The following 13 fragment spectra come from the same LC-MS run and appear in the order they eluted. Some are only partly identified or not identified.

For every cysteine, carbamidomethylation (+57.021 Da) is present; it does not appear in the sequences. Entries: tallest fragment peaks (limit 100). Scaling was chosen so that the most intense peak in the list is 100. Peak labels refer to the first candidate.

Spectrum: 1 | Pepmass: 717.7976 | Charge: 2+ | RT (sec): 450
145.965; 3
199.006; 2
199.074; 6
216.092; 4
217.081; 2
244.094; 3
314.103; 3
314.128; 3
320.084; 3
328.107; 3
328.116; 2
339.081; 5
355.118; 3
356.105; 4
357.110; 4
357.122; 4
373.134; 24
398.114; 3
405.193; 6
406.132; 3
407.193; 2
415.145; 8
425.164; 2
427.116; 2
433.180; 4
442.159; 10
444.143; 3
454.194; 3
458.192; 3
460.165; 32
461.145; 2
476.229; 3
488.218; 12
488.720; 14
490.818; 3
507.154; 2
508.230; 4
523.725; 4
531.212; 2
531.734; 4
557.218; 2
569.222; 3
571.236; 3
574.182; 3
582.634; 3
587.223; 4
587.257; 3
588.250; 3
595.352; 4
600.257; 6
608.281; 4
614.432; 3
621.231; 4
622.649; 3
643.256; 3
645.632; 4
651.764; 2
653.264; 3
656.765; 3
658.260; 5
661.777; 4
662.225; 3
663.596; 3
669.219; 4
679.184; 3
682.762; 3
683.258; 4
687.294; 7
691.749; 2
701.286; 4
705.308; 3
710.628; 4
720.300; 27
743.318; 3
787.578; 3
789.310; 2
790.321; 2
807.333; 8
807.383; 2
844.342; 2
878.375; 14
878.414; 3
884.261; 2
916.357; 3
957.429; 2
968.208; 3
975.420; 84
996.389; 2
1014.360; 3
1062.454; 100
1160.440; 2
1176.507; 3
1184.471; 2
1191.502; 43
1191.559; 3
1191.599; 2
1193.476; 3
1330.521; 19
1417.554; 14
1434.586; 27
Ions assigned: internal-ES = 217.081; b2 = 244.094; b3-18 = 355.118; b3-17 = 356.105; b3 = 373.134; y3 = 405.193; b4-18 = 442.159; b4 = 460.165; y4 = 476.229; y9^2+ = 488.218; y9^2+ isotope = 488.720; y10^2+ = 531.734; b5 = 557.218; internal-PASDEA = 571.236; y5-18 = 587.257; y5-17 = 588.250; y12-18^2+ = 651.764; y6 = 720.300; y7-18 = 789.310; y7-17 = 790.321; y7 = 807.333; y8 = 878.375; y9-18 = 957.429; y9 = 975.420; y10 = 1062.454; y11 = 1191.502; p = 1434.586
Candidate peptides: {"NEESPASDEAEEK": 0.99}
Formula: C56H87N15O29; Precursor mass error: +0.9 ppm; Observed mass: 1433.581 Da

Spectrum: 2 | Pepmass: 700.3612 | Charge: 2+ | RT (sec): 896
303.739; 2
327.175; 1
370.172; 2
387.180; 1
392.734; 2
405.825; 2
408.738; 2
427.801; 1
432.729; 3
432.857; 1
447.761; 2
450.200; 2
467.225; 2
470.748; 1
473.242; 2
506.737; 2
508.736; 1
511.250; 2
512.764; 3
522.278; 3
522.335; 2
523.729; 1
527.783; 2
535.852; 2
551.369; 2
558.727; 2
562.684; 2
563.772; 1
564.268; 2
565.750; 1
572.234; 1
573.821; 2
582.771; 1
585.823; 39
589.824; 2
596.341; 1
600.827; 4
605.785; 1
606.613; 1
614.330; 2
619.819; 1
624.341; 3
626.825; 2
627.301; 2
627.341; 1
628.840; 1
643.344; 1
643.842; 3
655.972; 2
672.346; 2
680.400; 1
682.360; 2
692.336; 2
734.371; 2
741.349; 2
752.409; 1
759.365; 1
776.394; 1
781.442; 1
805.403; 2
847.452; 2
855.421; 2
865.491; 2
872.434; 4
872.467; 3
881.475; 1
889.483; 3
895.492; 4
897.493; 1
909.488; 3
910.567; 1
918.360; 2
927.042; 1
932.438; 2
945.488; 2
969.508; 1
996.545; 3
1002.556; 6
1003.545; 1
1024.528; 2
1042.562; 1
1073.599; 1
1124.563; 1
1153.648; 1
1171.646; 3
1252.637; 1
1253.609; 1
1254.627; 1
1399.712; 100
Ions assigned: y3-17 = 387.180; y4-18 = 473.242; b6 = 511.250; internal-PALIR = 551.369; y10^2+ = 585.823; a7 = 596.341; b7 = 624.341; b12^2+ = 627.301; y11^2+ = 643.344; y6-17 = 759.365; y6 = 776.394; y7-17 = 872.434; y7 = 889.483; b9 = 909.488; y8 = 1002.556; y9 = 1073.599; b11 = 1124.563; b12 = 1253.609; p = 1399.712
Candidate peptides: {"GGDPALIRESQEK": 0.99}
Formula: C58H98N18O22; Precursor mass error: -1.8 ppm; Observed mass: 1398.708 Da

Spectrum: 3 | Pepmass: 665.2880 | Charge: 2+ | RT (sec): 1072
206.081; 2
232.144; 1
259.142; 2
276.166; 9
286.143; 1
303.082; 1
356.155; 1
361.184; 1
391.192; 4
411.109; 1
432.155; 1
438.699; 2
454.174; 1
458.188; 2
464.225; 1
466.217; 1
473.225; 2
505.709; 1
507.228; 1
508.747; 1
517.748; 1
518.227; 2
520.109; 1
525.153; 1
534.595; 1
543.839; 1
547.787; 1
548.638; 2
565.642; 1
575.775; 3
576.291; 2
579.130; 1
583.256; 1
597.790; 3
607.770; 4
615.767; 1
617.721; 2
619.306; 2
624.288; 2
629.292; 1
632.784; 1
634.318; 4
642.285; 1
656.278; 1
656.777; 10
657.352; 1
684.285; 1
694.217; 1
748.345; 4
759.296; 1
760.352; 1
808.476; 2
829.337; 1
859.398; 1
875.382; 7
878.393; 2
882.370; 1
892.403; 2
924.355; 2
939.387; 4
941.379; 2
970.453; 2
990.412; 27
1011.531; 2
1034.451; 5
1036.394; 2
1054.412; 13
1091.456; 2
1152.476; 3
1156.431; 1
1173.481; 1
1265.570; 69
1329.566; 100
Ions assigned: y2-17 = 259.142; y2 = 276.166; y3 = 391.192; y9-64^2+ = 575.775; y9^2+ = 607.770; y5 = 619.306; p-18^2+ = 656.278; p-17^2+ = 656.777; y6 = 748.345; b7-64 = 875.382; b7 = 939.387; b8-64 = 990.412; y8-17 = 1034.451; b8-18 = 1036.394; b8 = 1054.412; b9-64 = 1091.456; p = 1329.566
Candidate peptides: {"DYM[Oxidation]RELDDTR": 0.99}
Formula: C53H84N16O22S; Precursor mass error: -3.9 ppm; Observed mass: 1328.561 Da

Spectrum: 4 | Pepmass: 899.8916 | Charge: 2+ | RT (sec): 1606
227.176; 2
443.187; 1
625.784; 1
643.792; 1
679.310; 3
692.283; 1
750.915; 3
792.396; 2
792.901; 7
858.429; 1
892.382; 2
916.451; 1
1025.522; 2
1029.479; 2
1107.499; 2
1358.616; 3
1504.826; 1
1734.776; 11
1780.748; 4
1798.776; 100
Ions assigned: b6 = 692.283; y10 = 1107.499; p = 1798.776
Candidate peptides: {"KM[Oxidation]DDSVGCLETAEEAK": 0.60}
Observed mass: 1797.769 Da

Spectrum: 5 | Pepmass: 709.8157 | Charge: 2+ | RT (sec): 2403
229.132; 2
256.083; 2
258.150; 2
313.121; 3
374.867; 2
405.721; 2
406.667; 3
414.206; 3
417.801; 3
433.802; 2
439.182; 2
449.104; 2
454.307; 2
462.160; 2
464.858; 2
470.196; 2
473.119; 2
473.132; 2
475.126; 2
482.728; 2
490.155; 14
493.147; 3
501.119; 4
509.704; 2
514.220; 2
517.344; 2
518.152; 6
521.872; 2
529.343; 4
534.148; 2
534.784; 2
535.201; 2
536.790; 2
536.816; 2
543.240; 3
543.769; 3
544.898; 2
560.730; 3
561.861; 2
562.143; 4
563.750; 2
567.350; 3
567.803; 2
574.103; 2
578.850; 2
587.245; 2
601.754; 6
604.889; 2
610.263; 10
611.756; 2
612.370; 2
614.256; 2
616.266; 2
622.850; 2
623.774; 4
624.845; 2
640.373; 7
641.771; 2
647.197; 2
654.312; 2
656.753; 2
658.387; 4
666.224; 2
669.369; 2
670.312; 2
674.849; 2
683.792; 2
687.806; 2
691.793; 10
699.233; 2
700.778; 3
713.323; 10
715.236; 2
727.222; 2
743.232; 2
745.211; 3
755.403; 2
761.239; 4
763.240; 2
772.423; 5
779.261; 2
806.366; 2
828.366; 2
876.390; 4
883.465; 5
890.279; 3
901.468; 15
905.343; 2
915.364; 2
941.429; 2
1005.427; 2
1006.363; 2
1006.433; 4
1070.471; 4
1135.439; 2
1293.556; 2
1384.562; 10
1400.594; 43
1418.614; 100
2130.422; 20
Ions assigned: b4 = 414.206; b5 = 543.240; y4 = 614.256; y5 = 713.323; y6 = 876.390; y7-64 = 941.429; y7 = 1005.427; y8-64 = 1070.471; p = 1418.614
Candidate peptides: {"NAVEEYVYEM[Oxidation]R": 0.90}
Formula: C61H91N15O22S; Precursor mass error: -1.1 ppm; Observed mass: 1417.617 Da

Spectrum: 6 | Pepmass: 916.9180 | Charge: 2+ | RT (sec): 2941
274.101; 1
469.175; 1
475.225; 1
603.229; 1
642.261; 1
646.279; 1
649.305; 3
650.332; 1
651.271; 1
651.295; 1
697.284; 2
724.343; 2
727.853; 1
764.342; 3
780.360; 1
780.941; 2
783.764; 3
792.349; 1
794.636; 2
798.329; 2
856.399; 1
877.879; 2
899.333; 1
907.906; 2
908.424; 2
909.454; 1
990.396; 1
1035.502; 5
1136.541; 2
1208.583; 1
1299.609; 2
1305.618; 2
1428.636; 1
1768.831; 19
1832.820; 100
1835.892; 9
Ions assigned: b3 = 274.101; b6 = 697.284; y5 = 764.342; y12^2+ = 780.360; b7 = 798.329; p-18^2+ = 907.906; y8 = 1035.502; y9 = 1136.541; y10 = 1299.609; y11-18 = 1428.636; p = 1832.820
Candidate peptides: {"GTDIM[Oxidation]YTGTLDCWRK": 0.90}
Formula: C78H121N21O26S2; Precursor mass error: -1.0 ppm; Observed mass: 1831.821 Da

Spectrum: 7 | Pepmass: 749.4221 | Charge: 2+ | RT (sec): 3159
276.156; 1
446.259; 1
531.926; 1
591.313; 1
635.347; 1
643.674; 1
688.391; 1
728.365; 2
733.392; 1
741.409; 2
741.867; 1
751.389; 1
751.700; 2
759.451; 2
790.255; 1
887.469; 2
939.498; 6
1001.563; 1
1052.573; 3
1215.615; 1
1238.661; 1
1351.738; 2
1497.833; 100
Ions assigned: y4 = 446.259; b10^2+ = 591.313; y6 = 688.391; y7-18 = 741.409; y8 = 887.469; b8 = 939.498; b9 = 1052.573; b11 = 1238.661; b12 = 1351.738; p = 1497.833
Candidate peptides: {"NINRLQAEIEGLK": 0.90}
Formula: C64H112N20O21; Precursor mass error: -1.0 ppm; Observed mass: 1496.830 Da

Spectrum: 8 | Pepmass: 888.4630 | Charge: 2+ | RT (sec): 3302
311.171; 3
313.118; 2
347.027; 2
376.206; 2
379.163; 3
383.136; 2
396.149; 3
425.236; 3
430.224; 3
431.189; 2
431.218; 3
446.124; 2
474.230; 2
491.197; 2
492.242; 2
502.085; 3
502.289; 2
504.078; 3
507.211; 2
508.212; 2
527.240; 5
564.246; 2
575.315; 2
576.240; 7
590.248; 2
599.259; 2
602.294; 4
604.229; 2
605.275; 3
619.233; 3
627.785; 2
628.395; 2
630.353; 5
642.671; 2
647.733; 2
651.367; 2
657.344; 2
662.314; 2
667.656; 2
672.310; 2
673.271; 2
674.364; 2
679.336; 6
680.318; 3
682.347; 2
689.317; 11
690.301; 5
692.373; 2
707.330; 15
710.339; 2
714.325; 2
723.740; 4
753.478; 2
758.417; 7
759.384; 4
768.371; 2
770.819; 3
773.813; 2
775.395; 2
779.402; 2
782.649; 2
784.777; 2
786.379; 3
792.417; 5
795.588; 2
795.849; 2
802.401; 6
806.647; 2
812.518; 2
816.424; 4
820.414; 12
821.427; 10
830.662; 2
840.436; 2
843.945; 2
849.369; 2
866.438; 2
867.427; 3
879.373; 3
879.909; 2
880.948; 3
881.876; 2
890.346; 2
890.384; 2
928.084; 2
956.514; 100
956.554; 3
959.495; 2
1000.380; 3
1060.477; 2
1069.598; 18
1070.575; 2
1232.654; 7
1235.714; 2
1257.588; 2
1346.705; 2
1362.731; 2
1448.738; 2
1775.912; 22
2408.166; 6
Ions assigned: b3-18 = 311.171; b4 = 430.224; internal-SQTN = 431.189; internal-TNYI = 492.242; y4 = 502.289; b5-17 = 527.240; y5 = 630.353; a6 = 679.336; b6-18 = 689.317; b6-17 = 690.301; b6 = 707.330; y6 = 758.417; y13-18^2+ = 779.402; a7 = 792.417; b7-18 = 802.401; b7 = 820.414; y8 = 956.514; y9 = 1069.598; y10 = 1232.654; b11-17 = 1257.588; y11 = 1346.705; p = 1775.912
Candidate peptides: {"ISQTNYIPTQQDVLR": 0.99}
Formula: C77H126N22O26; Precursor mass error: -5.6 ppm; Observed mass: 1774.911 Da

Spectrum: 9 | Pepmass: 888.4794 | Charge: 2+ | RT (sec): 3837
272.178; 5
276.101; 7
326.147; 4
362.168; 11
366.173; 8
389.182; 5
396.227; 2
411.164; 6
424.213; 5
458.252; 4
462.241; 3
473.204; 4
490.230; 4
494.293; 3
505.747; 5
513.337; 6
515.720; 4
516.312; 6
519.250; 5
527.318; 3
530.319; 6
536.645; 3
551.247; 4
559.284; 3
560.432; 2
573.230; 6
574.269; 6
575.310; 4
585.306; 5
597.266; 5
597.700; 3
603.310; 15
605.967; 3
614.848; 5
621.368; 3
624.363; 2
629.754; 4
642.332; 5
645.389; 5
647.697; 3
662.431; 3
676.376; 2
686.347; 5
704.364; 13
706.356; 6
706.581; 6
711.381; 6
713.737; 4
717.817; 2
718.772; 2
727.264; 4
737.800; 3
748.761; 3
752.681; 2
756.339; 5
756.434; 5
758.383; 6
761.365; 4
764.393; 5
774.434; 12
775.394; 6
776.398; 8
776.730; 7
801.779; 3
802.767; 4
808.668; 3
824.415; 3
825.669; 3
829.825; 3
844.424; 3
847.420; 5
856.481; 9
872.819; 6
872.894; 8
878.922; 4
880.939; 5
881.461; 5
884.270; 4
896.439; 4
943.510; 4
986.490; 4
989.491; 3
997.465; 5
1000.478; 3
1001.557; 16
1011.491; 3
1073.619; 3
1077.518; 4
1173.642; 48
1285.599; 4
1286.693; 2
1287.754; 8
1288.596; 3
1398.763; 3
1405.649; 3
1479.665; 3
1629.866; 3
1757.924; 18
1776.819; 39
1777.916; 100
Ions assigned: b3 = 362.168; internal-M[Oxidation]QI = 389.182; b4-17 = 473.204; b4 = 490.230; y5-18 = 513.337; b5-18 = 585.306; b5 = 603.310; y6 = 645.389; b6-18 = 686.347; b6 = 704.364; y7-18 = 756.434; b7-17 = 758.383; y7 = 774.434; b7 = 775.394; p-64^2+ = 856.481; y9 = 1001.557; y11 = 1173.642; b15 = 1629.866
Candidate peptides: {"LTM[Oxidation]QITALNENLGTIK": 0.99}
Formula: C76H134N20O26S; Precursor mass error: -3.2 ppm; Observed mass: 1774.944 Da

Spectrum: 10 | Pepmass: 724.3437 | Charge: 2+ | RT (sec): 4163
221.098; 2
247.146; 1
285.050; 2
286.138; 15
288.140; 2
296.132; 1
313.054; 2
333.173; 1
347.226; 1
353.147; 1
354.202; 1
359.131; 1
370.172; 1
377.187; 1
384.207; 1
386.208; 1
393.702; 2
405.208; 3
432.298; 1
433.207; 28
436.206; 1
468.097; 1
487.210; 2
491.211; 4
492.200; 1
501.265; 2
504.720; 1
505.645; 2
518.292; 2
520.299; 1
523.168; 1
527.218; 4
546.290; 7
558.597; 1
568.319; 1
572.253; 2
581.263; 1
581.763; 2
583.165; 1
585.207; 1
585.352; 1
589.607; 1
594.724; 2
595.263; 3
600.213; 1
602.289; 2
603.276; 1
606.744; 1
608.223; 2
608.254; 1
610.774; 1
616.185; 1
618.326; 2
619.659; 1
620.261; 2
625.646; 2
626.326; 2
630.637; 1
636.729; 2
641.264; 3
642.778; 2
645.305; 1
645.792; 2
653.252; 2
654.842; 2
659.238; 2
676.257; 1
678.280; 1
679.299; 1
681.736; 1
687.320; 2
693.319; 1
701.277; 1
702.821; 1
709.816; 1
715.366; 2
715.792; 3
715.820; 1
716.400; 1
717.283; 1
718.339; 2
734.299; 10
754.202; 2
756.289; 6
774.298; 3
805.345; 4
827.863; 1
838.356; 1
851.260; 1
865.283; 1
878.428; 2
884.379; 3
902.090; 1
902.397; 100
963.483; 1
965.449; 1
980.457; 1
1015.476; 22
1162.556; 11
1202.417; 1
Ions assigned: b3 = 286.138; internal-GWD = 359.131; b4 = 433.207; y4 = 491.211; a5 = 518.292; b5 = 546.290; internal-PAGWDN = 641.264; y6-17 = 717.283; y6 = 734.299; y7 = 805.345; y8-18 = 884.379; y8 = 902.397; y9 = 1015.476; y10 = 1162.556
Candidate peptides: {"DAVFIPAGWDNDK": 0.99}
Formula: C66H94N16O21; Precursor mass error: -3.5 ppm; Observed mass: 1446.673 Da

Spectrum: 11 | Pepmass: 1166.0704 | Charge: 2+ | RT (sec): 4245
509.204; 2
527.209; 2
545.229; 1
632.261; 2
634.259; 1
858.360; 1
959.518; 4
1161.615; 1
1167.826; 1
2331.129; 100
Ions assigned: b7 = 545.229; b8 = 632.261; b10 = 858.360; y8 = 959.518; p = 2331.129
Candidate peptides: {"AGSQSGGSPEASGVTVSDVQELIR": 0.60}
Observed mass: 2330.126 Da

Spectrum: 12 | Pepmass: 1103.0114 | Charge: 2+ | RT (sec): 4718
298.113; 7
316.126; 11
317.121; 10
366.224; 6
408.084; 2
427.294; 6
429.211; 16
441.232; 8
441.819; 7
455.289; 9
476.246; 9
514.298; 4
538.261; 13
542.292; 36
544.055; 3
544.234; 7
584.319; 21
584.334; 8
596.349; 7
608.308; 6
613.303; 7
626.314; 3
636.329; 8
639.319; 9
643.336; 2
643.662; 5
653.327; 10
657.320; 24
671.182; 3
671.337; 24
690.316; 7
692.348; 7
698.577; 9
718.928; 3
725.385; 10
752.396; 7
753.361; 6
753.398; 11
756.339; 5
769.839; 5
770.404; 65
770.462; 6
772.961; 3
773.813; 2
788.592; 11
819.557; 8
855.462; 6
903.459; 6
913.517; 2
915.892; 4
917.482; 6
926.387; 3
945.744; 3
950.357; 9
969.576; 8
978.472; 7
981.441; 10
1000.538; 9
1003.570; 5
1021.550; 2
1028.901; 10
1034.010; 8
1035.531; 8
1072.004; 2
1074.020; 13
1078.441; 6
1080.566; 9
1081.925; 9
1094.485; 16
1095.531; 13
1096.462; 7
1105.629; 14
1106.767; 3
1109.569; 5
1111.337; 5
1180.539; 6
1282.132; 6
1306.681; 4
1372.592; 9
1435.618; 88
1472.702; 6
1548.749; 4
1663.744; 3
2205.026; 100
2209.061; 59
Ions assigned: b2-18 = 298.113; b2 = 316.126; b3 = 429.211; internal-LIEV = 455.289; y4-17 = 476.246; b4 = 542.292; y5 = 608.308; b5-18 = 653.327; b5 = 671.337; b6-18 = 752.396; b6 = 770.404; y8 = 981.441; y9-18 = 1078.441; p-17^2+ = 1094.485; y9 = 1096.462; b10 = 1109.569; y13 = 1435.618; y15 = 1663.744; p = 2205.026
Candidate peptides: {"EWLIEVPGNADPM[Oxidation]EDQFAK": 0.90}
Formula: C98H145N23O33S; Precursor mass error: -0.6 ppm; Observed mass: 2204.008 Da

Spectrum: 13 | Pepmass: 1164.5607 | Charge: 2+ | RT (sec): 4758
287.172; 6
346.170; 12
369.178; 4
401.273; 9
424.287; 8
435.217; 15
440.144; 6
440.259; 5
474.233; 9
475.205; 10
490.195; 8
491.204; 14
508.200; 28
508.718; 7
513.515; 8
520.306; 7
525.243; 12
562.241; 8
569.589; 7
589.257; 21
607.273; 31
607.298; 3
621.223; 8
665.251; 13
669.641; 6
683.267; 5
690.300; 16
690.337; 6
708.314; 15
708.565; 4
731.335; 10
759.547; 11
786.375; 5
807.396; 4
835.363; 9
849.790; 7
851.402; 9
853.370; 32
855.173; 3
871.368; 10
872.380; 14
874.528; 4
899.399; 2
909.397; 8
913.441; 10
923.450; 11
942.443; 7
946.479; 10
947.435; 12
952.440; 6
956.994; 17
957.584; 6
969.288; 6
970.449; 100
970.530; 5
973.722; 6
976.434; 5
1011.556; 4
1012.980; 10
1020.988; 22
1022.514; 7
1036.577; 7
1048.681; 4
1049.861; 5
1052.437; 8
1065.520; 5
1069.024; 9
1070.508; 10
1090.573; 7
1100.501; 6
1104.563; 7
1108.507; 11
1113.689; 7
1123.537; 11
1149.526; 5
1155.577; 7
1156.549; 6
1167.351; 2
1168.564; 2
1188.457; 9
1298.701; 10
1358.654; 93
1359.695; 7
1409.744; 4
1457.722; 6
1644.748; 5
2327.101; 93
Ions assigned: internal-TYAV = 435.217; b5-18 = 490.195; b5 = 508.200; b6-18 = 589.257; b6 = 607.273; b7-18 = 690.300; b7 = 708.314; b8-18 = 853.370; b8 = 871.368; a9 = 942.443; y17^2+ = 946.479; b9-18 = 952.440; b9 = 970.449; y8 = 976.434; p-18^2+ = 1155.577; y12 = 1358.654; y13 = 1457.722
Candidate peptides: {"DGTYAVTYVPLTAGM[Oxidation]YTLTM[Oxidation]K": 0.90}
Formula: C104H162N22O34S2; Precursor mass error: +0.1 ppm; Observed mass: 2327.107 Da

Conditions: The sample material stems from Bos taurus. The study compares the proteome of bovine embryos developed in vivo (recovered from superovulated, inseminated donors) with embryos produced in vitro, to assess the maternal contribution to early development. Pools of 4 grade-1 embryos at five stages (4-6 cell, 8-12 cell, morula, compact morula, blastocyst) were analysed by label-free quantitative nanoLC-MS/MS, with 3-4 pools per origin and stage. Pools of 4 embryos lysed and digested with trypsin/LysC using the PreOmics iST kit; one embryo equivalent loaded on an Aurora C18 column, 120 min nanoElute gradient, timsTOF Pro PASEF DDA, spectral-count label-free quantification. Recorded for this sample: material: pool of 4 embryos; time: blastocyst. Digestion: trypsin. Measurements were performed with timsTOF as the instrument.